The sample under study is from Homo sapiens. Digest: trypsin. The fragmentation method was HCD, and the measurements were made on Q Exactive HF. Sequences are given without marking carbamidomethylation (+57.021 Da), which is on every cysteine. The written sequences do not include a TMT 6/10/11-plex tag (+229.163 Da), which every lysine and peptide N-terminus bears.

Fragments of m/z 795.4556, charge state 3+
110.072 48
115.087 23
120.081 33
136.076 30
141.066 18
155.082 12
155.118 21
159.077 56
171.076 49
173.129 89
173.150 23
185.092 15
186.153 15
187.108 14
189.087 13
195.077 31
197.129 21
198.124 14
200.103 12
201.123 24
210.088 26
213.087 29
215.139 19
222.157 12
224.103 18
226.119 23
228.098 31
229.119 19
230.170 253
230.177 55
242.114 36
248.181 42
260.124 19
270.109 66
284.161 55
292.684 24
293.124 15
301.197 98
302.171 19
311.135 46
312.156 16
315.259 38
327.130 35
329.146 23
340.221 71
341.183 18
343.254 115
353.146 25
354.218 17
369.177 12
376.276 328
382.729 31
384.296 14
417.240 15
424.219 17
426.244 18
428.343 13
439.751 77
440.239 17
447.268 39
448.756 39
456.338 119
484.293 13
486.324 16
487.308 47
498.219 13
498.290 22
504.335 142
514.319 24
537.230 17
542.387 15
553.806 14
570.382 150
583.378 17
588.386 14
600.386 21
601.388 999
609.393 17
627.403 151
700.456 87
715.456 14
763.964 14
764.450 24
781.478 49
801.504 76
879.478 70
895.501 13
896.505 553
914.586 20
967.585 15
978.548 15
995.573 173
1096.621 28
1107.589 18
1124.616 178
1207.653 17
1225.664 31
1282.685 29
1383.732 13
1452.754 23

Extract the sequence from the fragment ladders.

The 3+ precursor ion, m/z 795.4556, has neutral mass 2383.345 Da.

Beginning at water plus a proton (19.018), read the y ions from the C-terminus:
y1 376.276: +357.258 = K(+229.16)
y2 504.335: +128.059 = Q
y3 601.388: +97.053 = P
y4 700.456: +99.068 = V
y5 801.504: +101.048 = T
y6 914.586: +113.082 = L/I
Between the last y ion and the whole peptide (MH+): 1469.77 = residues not identified by this step

b series from the N-terminal end, starting value H+ (1.007):
b1 343.254: +342.247 = L/I with the terminal +229.16
b2 456.338: +113.084 = L/I
b3 570.382: +114.044 = N
b4 627.403: +57.021 = G
b6 781.478: +154.075 = a gap that may be G + P (this step gives no order)
b7 896.505: +115.027 = D
b8 995.573: +99.068 = V
b9 1124.616: +129.043 = E
b10 1225.664: +101.048 = T
b11 1282.685: +57.021 = G
b12 1383.732: +101.047 = T

Across the two ladders, b 1383.732 to the complement of y 914.586: 87.04 = S

Reading, N- to C-terminus: LLNG<154.075>DVETGTSLTVPQK (unresolved stretches are given as masses). Each L may be isoleucine.

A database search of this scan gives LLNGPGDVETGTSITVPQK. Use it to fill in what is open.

The gap of 154.075 is PG, calculated 154.074.
The peptide's calculated mass is 2383.336 Da.

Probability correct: 0.99
Ion assignments: 601.388 [y3+], 896.505 [b7+], 376.276 [y1+], 230.170 [tag ion], 1124.616 [b9+], 995.573 [b8+], 627.403 [b4+], 570.382 [b3+], 504.335 [y2+], 456.338 [b2+], 343.254 [b1+], 301.197 [y3++], 173.129 [internal SI-CO], 700.456 [y4+], 801.504 [y5+], 879.478 [y15++], 270.109 [internal PGD], 159.077 [internal TG], 284.161 [internal TSI-H2O], 171.076 [internal TS-H2O], 781.478 [b6+], 487.308 [y2-NH3+], 315.259 [a1+], 242.114 [internal TGT-H2O], 327.130 [internal GPGD], 1225.664 [b10+], 1282.685 [b11+], 1096.621 [a9+], 764.450 [b6-NH3+], 292.684 [y3-NH3++], 201.123 [internal SI], 1452.754 [b13-H2O+], 226.119 [internal PQ], 197.129 [internal VP], 914.586 [y6+], 302.171 [internal TSI], 229.119 [internal VE], 260.124 [internal TGT], 215.139 [internal IT], 141.066 [internal TG-H2O], 1107.589 [b9-NH3+], 1207.653 [b10-H2O+], 609.393 [b4-H2O+], 583.378 [y3-H2O+], 486.324 [y2-H2O+], 978.548 [b8-NH3+], 967.585 [a8+], 542.387 [a3+], 198.124 [internal PQ-CO], 1383.732 [b12+], 428.343 [a2+], 498.219 [internal PGDVE], 189.087 [internal TS], 155.082 [internal GP], 369.177 [internal PGDV]